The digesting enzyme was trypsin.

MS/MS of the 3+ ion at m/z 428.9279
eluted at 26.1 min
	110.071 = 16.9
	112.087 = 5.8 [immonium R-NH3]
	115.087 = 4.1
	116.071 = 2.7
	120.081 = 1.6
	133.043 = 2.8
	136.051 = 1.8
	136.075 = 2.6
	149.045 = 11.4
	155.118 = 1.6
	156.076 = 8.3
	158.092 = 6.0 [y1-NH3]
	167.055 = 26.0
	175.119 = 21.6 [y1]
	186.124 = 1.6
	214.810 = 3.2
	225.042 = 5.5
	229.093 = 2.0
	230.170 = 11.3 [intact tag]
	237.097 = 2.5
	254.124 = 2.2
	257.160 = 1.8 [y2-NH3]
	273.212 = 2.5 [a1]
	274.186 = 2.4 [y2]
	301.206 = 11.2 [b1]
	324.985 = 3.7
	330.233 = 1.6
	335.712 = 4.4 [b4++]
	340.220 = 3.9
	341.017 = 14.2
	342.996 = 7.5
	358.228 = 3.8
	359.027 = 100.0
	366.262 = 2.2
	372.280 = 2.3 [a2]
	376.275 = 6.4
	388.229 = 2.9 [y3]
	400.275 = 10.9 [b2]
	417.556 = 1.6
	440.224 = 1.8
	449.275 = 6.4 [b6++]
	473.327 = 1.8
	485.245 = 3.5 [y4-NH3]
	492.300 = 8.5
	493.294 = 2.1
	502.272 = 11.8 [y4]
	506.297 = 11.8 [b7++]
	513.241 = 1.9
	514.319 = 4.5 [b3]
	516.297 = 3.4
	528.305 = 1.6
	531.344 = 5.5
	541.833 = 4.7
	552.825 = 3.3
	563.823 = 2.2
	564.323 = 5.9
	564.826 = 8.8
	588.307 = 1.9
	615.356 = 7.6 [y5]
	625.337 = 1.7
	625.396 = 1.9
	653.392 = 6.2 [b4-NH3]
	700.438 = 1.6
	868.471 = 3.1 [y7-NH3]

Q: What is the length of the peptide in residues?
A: Length: 9 residues.

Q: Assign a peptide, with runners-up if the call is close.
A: [TMT6plex]-AVNRINNVR 99%

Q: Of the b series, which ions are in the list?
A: b1, b2, b3, b4, b6 and b7.

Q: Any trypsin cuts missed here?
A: It contains 1, located after R4.

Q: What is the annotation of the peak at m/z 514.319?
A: The m/z 514.319 peak is b3, meaning the first 3 residues (AVN), charge 1+.

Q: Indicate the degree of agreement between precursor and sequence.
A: Computed m/z 428.9281, giving -0.5 ppm error.